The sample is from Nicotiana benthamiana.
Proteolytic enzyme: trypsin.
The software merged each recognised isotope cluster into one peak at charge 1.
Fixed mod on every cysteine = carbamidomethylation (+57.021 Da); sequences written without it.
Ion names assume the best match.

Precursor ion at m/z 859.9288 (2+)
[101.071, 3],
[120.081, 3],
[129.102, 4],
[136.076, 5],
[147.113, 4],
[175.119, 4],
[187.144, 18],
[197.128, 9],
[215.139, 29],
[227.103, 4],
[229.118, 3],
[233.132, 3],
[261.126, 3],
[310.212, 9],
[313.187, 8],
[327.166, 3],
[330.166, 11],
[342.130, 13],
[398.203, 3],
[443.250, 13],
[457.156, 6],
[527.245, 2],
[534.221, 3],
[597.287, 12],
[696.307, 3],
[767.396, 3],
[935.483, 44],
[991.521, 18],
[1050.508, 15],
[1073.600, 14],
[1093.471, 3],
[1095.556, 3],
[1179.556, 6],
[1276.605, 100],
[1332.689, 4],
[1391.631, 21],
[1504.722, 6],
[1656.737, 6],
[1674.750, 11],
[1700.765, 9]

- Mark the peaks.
  129.102 y1-H2O; 136.076 imm. Y; 147.113 y1; 187.144 a2; 197.128 b2-H2O; 215.139 b2; 227.103 int PE; 229.118 int ID; 310.212 b3-H2O; 330.166 int TID; 342.130 int DPE; 443.250 b4; 457.156 int DPED; 597.287 y5; 767.396 y7; 935.483 y9; 1050.508 y10; 1179.556 y11; 1276.605 y12; 1391.631 y13; 1504.722 y14

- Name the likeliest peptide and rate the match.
  #1 ITIDPEDPAAVSEYAK, 0.99